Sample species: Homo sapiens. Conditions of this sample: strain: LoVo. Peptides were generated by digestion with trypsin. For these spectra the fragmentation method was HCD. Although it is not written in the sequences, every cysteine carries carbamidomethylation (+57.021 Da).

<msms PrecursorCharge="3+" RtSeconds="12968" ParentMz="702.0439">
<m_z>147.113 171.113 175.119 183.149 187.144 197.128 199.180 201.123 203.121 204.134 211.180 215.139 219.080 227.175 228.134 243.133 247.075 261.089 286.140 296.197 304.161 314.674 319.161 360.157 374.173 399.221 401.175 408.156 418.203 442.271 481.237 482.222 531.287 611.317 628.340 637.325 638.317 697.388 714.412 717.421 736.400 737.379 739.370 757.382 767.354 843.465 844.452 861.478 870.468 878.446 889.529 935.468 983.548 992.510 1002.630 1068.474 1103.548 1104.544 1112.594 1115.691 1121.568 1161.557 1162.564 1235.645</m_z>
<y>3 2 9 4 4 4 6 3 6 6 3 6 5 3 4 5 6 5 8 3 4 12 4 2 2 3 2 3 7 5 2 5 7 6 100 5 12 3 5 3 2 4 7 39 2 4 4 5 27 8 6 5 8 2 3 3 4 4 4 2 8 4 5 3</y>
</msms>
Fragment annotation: {"y1 +R": 175.119, "y2 +E": 304.161, "y3 +N": 418.203, "y4 +L": 531.287, "y5 +P": 628.340, "y5(2+)": 314.674, "y6 +E": 757.382, "y7 +L": 870.468, "y8 +L": 983.548, "y9 +E": 1112.594, "b2 +LT": 215.139, "b6": 714.412, "b7 +F": 861.478, "b8 +M": 992.510, "b9 +E": 1121.568, "y3-NH3": 401.175, "y5-NH3": 611.317, "y6-H2O": 739.370, "b2-H2O": 197.128, "b3-H2O": 296.197, "b6-NH3": 697.388, "b7-H2O": 843.465, "b7-NH3": 844.452, "b9-H2O": 1103.548, "b9-NH3": 1104.544, "a2": 187.144, "int(LL-CO)": 199.180, "int(TV)": 201.123, "int(LL)": 227.175, "int(VQ)": 228.134, "int(EL)": 243.133, "int(ME)": 261.089, "int(MEL)": 374.173, "int(FME)": 408.156}
Shortlist:
#1 LTVQTK[+43.0058]FMELLEPLNER, medium, 80%
#2 [+43.0058]-LTVQTKFMELLEPLNER, very low, 15%
Organism: Homo sapiens | Precursor neutral mass: 2103.110 Da